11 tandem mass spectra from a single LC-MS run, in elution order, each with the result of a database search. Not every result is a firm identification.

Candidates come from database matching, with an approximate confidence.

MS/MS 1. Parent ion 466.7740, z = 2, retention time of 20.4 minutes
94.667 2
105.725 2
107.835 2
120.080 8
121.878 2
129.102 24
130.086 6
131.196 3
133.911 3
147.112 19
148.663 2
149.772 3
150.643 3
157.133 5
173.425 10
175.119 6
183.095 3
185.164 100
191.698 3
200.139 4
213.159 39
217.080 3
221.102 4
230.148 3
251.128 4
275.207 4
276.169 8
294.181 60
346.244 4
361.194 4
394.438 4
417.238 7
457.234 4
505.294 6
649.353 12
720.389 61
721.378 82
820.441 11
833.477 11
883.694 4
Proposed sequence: VLASTDAKK (95%)
Matched intensity: 54%; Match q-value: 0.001
Ion assignments:
y1-H2O: 129.102
y1-NH3: 130.086
y1: 147.112
a2: 185.164
int(AK): 200.139
b2: 213.159
int(TD): 217.080
y2: 275.207
y3: 346.244
y8^2: 417.238
y6: 649.353
y7: 720.389
y8: 833.477

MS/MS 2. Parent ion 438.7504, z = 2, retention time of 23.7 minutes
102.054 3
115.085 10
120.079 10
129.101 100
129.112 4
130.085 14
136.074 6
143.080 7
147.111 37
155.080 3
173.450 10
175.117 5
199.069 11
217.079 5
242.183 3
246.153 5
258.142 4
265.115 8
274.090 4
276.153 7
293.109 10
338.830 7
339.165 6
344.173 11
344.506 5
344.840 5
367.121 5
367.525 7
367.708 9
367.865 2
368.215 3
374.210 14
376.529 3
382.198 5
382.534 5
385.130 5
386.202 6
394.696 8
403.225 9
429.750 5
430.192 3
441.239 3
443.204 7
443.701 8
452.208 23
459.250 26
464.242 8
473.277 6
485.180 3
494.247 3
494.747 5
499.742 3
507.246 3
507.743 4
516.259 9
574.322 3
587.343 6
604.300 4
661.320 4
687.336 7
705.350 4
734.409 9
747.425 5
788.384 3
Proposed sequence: AAFKPNTK (85%)
Matched intensity: 44%; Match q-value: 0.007
Ion assignments:
a2: 115.085
Imm-F: 120.079
y1-H2O: 129.101
y1-NH3: 130.085
b2: 143.080
y1: 147.111
y6^2: 367.708
y7^2: 403.225
y4-H2O: 441.239
y4: 459.250
y5: 587.343
y6: 734.409

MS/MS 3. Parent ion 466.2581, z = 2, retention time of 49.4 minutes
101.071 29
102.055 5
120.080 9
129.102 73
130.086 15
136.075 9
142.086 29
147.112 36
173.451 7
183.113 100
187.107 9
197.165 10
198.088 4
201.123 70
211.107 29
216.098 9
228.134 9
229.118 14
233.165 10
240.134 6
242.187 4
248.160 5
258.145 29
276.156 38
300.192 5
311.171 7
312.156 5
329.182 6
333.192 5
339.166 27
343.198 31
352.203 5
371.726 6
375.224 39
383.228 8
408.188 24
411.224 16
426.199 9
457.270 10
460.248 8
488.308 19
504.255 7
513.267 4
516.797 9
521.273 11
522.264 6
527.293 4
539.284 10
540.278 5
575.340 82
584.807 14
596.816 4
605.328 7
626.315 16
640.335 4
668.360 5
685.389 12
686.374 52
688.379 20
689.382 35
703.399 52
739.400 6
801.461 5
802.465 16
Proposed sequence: EVQSLVEK (99%)
Matched intensity: 62%; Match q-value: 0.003; Source protein: Adenylosuccinate synthase (purA, C0D107); Organism: [Clostridium] asparagiforme
Ion assignments:
Imm-Q: 101.071
a1: 102.055
y1-H2O: 129.102
y1-NH3: 130.086
y1: 147.112
int(QS-H2O): 198.088
a2: 201.123
b2-H2O: 211.107
int(QS): 216.098
int(VQ): 228.134
b2: 229.118
y2-H2O: 258.145
y2: 276.156
int(SLV): 300.192
a3: 329.182
b3-H2O: 339.166
y6-H2O^2: 343.198
y6^2: 352.203
y3: 375.224
b4-H2O: 426.199
y4: 488.308
b5-H2O: 539.284
y5: 575.340
y6-H2O: 685.389
y6-NH3: 686.374
y6: 703.399
y7: 802.465

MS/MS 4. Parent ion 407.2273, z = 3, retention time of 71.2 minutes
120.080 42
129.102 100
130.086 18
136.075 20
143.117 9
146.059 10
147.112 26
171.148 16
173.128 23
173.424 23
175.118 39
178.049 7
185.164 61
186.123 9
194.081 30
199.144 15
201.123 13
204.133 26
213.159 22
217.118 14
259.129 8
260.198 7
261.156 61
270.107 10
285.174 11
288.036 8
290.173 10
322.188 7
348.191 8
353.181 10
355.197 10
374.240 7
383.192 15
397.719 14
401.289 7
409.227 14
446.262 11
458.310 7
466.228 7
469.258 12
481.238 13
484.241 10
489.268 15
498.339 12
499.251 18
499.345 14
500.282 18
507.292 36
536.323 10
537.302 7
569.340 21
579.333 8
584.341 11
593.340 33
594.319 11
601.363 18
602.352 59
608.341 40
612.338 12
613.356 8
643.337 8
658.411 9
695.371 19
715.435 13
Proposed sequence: KTPDGLTVFGGK (95%)
Matched intensity: 42%; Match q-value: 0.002; Source protein: Putative methylglyoxal synthase (CLOSTASPAR_06077, C0D9X7); Organism: [Clostridium] asparagiforme
Ion assignments:
Imm-F: 120.080
y1-H2O: 129.102
y1-NH3: 130.086
y1: 147.112
y2-H2O: 186.123
y2: 204.133
y3: 261.156
int(PDG): 270.107
b7-H2O^2: 348.191
int(PDGL): 383.192
b8-H2O^2: 397.719
b5-H2O: 481.238
int(PDGLT): 484.241
b5: 499.251
y5: 507.292
a6: 584.341
b6-H2O: 594.319
y6: 608.341
b6: 612.338
b7-H2O: 695.371

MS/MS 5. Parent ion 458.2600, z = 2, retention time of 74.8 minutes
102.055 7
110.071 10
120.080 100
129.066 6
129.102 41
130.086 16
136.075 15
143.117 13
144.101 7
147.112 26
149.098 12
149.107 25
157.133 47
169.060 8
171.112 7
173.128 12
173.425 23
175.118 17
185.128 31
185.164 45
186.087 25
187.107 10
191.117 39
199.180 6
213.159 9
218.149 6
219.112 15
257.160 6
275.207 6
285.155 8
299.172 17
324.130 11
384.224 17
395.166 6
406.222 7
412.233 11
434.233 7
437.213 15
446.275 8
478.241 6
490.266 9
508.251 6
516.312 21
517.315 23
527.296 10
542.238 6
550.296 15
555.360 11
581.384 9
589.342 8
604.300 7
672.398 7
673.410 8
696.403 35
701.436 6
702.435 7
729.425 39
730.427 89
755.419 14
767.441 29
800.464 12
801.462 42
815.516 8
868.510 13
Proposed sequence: unknown

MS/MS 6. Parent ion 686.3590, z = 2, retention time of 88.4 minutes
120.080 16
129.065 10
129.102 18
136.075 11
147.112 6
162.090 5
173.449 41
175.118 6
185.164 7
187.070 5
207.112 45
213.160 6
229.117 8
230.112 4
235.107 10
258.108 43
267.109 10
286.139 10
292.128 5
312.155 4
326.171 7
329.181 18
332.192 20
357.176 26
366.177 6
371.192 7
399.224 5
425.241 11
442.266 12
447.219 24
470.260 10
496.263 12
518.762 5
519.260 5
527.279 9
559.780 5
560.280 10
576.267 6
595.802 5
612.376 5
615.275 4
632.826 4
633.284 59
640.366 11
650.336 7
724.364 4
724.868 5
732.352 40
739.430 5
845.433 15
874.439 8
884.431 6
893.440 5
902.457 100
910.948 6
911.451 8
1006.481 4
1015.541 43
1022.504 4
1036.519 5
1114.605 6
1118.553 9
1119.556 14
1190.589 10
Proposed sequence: no reliable match

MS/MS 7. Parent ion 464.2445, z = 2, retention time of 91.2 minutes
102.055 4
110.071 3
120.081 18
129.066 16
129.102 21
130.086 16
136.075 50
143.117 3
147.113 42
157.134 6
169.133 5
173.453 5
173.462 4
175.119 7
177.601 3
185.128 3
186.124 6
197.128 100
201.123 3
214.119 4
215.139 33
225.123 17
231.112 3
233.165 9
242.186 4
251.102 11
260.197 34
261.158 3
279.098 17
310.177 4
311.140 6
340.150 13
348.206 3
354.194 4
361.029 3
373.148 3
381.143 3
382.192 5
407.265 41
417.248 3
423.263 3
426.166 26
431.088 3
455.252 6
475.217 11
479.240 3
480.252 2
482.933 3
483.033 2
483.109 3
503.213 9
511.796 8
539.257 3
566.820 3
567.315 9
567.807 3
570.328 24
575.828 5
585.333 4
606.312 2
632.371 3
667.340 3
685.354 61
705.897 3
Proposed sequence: EIDYFIK (95%)
Matched intensity: 62%; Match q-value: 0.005; Source protein: DegT/DnrJ/EryC1/StrS aminotransferase family protein (CLOSTASPAR_01057, C0CVQ4); Organism: [Clostridium] asparagiforme
Ion assignments:
a1: 102.055
Imm-F: 120.081
y1-H2O: 129.102
y1-NH3: 130.086
Imm-Y: 136.075
y1: 147.113
a2: 215.139
b2-H2O: 225.123
int(FI-CO): 233.165
y2-H2O: 242.186
int(DY-CO): 251.102
y2: 260.197
int(FI): 261.158
int(DY): 279.098
int(YF): 311.140
b3-H2O: 340.150
y3: 407.265
int(DYF): 426.166
b4-H2O: 503.213
y4: 570.328
y5-H2O: 667.340
y5: 685.354

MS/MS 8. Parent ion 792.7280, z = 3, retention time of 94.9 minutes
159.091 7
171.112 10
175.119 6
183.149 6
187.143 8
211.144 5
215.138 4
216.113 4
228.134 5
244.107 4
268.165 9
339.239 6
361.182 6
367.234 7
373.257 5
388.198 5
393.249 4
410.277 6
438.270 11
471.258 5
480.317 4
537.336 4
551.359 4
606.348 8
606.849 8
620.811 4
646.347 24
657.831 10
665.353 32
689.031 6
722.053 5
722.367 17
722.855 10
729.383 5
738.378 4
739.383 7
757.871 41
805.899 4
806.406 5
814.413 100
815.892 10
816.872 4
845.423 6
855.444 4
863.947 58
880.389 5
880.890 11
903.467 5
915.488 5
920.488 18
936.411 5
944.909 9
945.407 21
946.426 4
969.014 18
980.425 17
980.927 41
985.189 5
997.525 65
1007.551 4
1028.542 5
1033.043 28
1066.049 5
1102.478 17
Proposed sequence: no peptide assigned

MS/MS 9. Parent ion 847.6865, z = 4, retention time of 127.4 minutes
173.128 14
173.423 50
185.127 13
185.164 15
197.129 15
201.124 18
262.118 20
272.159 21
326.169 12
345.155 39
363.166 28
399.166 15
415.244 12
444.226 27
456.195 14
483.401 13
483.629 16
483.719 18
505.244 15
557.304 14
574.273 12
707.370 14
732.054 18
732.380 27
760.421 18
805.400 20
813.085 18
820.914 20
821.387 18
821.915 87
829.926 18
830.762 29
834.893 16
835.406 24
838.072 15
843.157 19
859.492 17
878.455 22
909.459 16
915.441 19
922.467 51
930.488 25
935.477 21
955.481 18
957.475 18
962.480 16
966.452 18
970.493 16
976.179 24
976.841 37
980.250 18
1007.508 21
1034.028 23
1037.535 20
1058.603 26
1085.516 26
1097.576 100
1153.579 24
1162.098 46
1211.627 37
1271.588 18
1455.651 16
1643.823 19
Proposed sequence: FNTVYGGNLVEPDILLPDNKAC[+58.0055]LRLPGTDGK (90%)
Source protein: Tryptophan--tRNA ligase (trpS, A0A3E2VHY5); Organism: Enterocloster citroniae
Ion assignments:
b2: 262.118
int(VEP): 326.169
b3-H2O: 345.155
b3: 363.166
b4-H2O: 444.226
y6: 574.273
y13-NH3^2: 707.370
y20^3: 732.054
y15^2: 821.915
y16^2: 878.455
b9: 966.452
y27^3: 976.179
y20^2: 1097.576
y21-NH3^2: 1153.579
y21^2: 1162.098
y22^2: 1211.627

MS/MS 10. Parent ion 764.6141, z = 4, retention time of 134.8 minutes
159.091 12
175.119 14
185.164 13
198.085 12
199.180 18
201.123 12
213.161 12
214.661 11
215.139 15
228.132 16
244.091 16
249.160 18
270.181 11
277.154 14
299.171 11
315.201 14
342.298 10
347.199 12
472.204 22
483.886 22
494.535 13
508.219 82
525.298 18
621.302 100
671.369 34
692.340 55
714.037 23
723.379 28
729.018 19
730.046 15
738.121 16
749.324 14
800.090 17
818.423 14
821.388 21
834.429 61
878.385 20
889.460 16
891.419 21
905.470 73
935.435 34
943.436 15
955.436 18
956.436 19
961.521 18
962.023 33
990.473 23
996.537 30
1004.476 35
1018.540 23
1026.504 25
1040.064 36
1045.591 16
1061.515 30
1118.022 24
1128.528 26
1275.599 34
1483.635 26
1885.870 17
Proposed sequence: DGDLAIKEFC[+58.0055]EGFPKAEVLNEALC[+58.0055]TAR (90%)
Source protein: Aminoglycoside phosphotransferase domain-containing protein (CLOSTASPAR_00705, C0CUL3); Organism: [Clostridium] asparagiforme
Ion assignments:
y1: 175.119
y3: 347.199
b5: 472.204
y4: 508.219
y5: 621.302
y6: 692.340
y7: 821.388
y8: 935.435
b18^2: 1004.476
b20^2: 1118.022
b13: 1483.635

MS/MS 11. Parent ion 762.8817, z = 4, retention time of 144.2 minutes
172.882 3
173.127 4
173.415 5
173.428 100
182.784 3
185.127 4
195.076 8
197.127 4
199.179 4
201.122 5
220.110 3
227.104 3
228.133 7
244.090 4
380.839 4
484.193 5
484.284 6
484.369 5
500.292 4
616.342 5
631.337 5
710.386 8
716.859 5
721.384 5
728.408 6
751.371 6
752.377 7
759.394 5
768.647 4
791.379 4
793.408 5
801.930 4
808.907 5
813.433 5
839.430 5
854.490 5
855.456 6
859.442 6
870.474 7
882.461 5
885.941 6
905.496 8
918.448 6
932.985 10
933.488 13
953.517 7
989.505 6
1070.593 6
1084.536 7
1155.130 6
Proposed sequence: no reliable match

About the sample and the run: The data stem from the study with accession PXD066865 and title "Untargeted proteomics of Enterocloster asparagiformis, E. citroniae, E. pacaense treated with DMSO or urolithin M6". Sample conditions: material: cell lysate; treatment: vehicle (DMSO); time: 4 h. Digestion protease: trypsin. For these measurements the instrument was Orbitrap Fusion.